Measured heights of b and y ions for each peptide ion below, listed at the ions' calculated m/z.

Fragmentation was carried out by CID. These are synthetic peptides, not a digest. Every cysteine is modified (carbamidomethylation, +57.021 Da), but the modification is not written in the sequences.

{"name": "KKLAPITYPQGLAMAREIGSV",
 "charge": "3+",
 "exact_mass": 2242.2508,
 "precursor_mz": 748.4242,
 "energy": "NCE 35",
 "moz": [221.163, 257.197, 262.140, 326.231, 366.206, 370.281, 375.224, 431.726, 441.318, 458.287, 467.245, 504.266, 506.813, 523.787, 538.371, 552.298, 570.842, 599.353, 616.327, 651.455, 655.895, 660.367, 664.853, 691.414, 731.405, 752.503, 756.934, 792.453, 796.909, 853.451, 862.445, 870.503, 901.977, 915.566, 933.482, 935.024, 937.496, 991.566, 994.038, 1012.619, 1020.077, 1046.566, 1058.085, 1063.593, 1103.588, 1140.678, 1197.699, 1231.646, 1310.783, 1328.699, 1381.820, 1491.762, 1512.861, 1592.810, 1873.984],
 "height": [1, 1, 4, 1, 1, 2, 2, 1, 6, 5, 4, 2, 2, 2, 1, 2, 7, 9, 4, 5, 58, 14, 25, 57, 30, 2, 13, 21, 2, 3, 29, 15, 14, 31, 31, 35, 5, 100, 4, 2, 50, 5, 3, 25, 11, 3, 1, 2, 2, 4, 1, 1, 1, 1, 1],
 "assignment": ["b4++", "b2", "y3", "b6++", "y7++", "b3", "y4", "y8++", "b4", "b8++", "y9++", "y5", "b9++", "y10++", "b5", "y11++", "b10++", "b11++", "y12++", "b6", "b12++", "y6", "y13++", "b13++", "y7", "b7", "b14++", "b15++", "y15++", "y16++", "y8", "b16++", "y17++", "b8", "y9", "b17++", "y18++", "b18++", "y19++", "b9", "b19++", "y10", "y20++", "b20++", "y11", "b10", "b11", "y12", "b12", "y13", "b13", "y14", "b14", "y15", "y18"]}

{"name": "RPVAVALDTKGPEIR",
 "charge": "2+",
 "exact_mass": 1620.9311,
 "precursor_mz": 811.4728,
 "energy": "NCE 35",
 "moz": [254.161, 288.203, 353.230, 354.232, 417.246, 424.267, 458.248, 462.269, 514.298, 523.335, 526.317, 550.309, 571.320, 594.372, 599.843, 603.354, 635.362, 667.875, 684.896, 699.415, 707.456, 724.417, 733.422, 800.462, 822.483, 915.489, 923.531, 1028.573, 1051.626, 1099.611, 1108.647, 1198.679, 1205.700, 1269.716, 1334.743, 1368.785, 1447.827, 1465.837],
 "height": [1, 22, 1, 1, 1, 2, 1, 1, 4, 3, 1, 1, 14, 3, 1, 1, 1, 1, 1, 5, 8, 9, 19, 54, 100, 6, 4, 5, 12, 6, 4, 3, 1, 4, 32, 5, 8, 21],
 "assignment": ["b2", "y2", "b3", "b7++", "y3", "b4", "y8++", "b9++", "y4", "b5", "b10++", "y10++", "y5", "b6", "y11++", "b12++", "y12++", "b13++", "y13++", "y6", "b7", "b14++", "y14++", "y7", "b8", "y8", "b9", "y9", "b10", "y10", "b11", "y11", "b12", "y12", "b13", "y13", "b14", "y14"]}

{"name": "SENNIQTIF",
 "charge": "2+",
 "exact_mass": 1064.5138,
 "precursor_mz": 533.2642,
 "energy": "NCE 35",
 "moz": [166.086, 217.082, 279.170, 331.125, 380.218, 445.168, 508.277, 558.252, 621.361, 686.310, 735.404, 787.358, 849.446, 900.442],
 "height": [38, 2, 7, 2, 24, 9, 72, 67, 4, 58, 2, 20, 3, 100],
 "assignment": ["y1", "b2", "y2", "b3", "y3", "b4", "y4", "b5", "y5", "b6", "y6", "b7", "y7", "b8"]}

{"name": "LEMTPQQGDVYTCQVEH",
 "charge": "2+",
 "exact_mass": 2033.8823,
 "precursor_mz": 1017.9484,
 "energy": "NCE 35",
 "moz": [285.119, 374.174, 384.188, 475.222, 512.246, 518.232, 572.275, 604.256, 668.285, 672.277, 700.333, 732.315, 773.325, 780.841, 828.392, 831.365, 885.413, 896.885, 936.388, 961.406, 1000.440, 1035.456, 1099.509, 1150.483, 1207.505, 1262.572, 1335.563, 1363.620, 1463.622, 1523.651, 1560.675, 1651.709, 1661.722, 1750.777, 1792.763, 1879.820],
 "height": [1, 1, 1, 5, 2, 1, 1, 1, 1, 7, 1, 1, 19, 100, 4, 32, 2, 10, 31, 2, 10, 12, 9, 5, 28, 6, 6, 3, 1, 1, 40, 1, 2, 2, 1, 3],
 "assignment": ["y2", "b3", "y3", "b4", "y4", "y8++", "b5", "y10++", "y11++", "y5", "b6", "y12++", "y6", "y13++", "b7", "y14++", "b8", "y15++", "y7", "y16++", "b9", "y8", "b10", "y9", "y10", "b11", "y11", "b12", "y12", "b13", "y13", "b14", "y14", "b15", "y15", "b16"]}

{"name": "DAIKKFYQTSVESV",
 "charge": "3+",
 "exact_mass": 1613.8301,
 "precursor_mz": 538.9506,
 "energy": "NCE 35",
 "moz": [187.071, 205.118, 214.629, 278.676, 300.155, 334.161, 352.211, 428.250, 433.229, 497.771, 548.295, 556.345, 591.811, 594.301, 621.309, 641.346, 658.348, 703.414, 705.867, 714.890, 749.368, 749.383, 750.409, 866.477, 912.431, 994.536, 1059.499, 1095.583, 1182.615],
 "height": [2, 9, 1, 1, 2, 1, 1, 1, 1, 1, 2, 1, 1, 1, 1, 10, 1, 1, 56, 2, 100, 100, 29, 1, 1, 1, 1, 1, 1],
 "assignment": ["b2", "y2", "b4++", "b5++", "b3", "y3", "b6++", "b4", "y4", "b8++", "b9++", "b5", "b10++", "y10++", "y6", "b11++", "y11++", "b6", "b12++", "y12++", "y7", "b13++", "y13++", "b7", "y8", "b8", "y9", "b9", "b10"]}

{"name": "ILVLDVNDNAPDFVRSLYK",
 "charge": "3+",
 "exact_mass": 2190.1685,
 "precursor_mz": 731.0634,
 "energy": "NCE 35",
 "moz": [227.175, 310.176, 326.244, 423.260, 439.328, 456.769, 510.292, 514.282, 554.355, 562.809, 598.327, 653.423, 666.393, 712.862, 765.462, 767.466, 769.884, 819.418, 841.449, 882.493, 884.965, 912.530, 996.536, 1023.039, 1027.557, 1067.573, 1124.610, 1164.626, 1195.647, 1279.653, 1309.690, 1424.717, 1426.721, 1525.790, 1538.760],
 "height": [38, 1, 38, 1, 11, 3, 1, 1, 14, 8, 6, 12, 2, 15, 1, 2, 100, 97, 1, 4, 1, 6, 2, 2, 1, 3, 1, 1, 1, 1, 2, 1, 1, 1, 1],
 "assignment": ["b2", "y2", "b3", "y3", "b4", "y7++", "y4", "y8++", "b5", "y9++", "y10++", "b6", "y5", "y12++", "y6", "b7", "y13++", "y14++", "b15++", "b8", "b16++", "y7", "b9", "b18++", "y8", "b10", "y9", "b11", "y10", "b12", "y11", "y12", "b13", "b14", "y13"]}